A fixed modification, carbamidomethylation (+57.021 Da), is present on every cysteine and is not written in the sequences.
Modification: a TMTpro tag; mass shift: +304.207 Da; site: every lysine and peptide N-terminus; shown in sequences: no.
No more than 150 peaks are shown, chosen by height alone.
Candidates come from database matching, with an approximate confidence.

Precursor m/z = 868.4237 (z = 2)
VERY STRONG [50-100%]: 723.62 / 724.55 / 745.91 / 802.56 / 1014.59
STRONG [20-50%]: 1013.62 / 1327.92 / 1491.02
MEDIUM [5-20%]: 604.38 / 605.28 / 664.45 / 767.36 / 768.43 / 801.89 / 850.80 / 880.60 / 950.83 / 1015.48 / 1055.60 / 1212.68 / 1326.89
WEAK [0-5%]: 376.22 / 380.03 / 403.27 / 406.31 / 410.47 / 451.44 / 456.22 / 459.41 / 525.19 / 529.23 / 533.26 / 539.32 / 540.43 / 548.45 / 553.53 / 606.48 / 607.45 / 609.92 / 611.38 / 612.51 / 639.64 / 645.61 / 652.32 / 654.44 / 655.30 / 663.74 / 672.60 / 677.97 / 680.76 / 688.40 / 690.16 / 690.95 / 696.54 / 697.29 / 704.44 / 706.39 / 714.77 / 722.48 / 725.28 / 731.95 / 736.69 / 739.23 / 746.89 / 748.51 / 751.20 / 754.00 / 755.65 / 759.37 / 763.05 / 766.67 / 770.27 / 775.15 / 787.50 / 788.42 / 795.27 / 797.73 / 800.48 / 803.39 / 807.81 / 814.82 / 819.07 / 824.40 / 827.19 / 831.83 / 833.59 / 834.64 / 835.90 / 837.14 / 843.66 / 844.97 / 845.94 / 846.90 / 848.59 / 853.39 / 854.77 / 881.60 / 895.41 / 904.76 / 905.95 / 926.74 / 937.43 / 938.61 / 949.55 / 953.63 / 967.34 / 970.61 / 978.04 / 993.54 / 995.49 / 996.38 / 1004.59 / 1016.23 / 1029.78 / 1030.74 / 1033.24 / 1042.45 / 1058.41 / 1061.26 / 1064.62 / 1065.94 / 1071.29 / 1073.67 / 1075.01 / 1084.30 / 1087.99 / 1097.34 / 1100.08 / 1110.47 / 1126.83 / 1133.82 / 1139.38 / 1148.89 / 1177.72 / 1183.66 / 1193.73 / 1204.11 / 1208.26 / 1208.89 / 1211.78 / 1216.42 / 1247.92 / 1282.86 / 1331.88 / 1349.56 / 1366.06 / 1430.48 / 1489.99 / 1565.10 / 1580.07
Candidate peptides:
1) TFGIPEDFDYID 0.99
Elemental formula: C75[13C]7H115N13[15N]2O26
Calculated mass: 1734.8313 Da
Error: +0.9 ppm
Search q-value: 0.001
Organism: Homo sapiens
Measured neutral mass: 1734.833 Da
Peak labels: 723.62 (b4) | 802.56 (b5-H2O) | 1013.62 (y8) | 1326.89 (b9) | 949.55 (b6) | 553.53 (b2) | 1211.78 (b8) | 1489.99 (b10) | 1183.66 (y10) | 995.49 (y8-H2O) | 803.39 (b5-H2O isotope) | 410.47 (y3) | 787.50 (y6) | 672.60 (y5) | 406.31 (b1)

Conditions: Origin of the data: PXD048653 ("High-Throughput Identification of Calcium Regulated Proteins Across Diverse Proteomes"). Taxonomy: Homo sapiens. Proteome integral solubility alteration (PISA) thermal stability assays were used to find proteins whose thermostability changes with calcium, across human cell lysate, yeast lysate and mouse mitochondria. In these runs, HEK293T lysates treated with EGTA, calcium, magnesium or calcium plus magnesium were heated over a 42-62 °C gradient, and the soluble fractions were TMTpro-multiplexed and fractionated. Experimental condition: strain: HEK293T; material: cell lysate, soluble fraction after heating; treatment: thermal gradient 42-62 °C (PISA). Proteolysis: trypsin. Spectra were acquired by CID fragmentation; the instrument was Orbitrap Eclipse. MS2 resolution: low (0.5 m/z tolerance).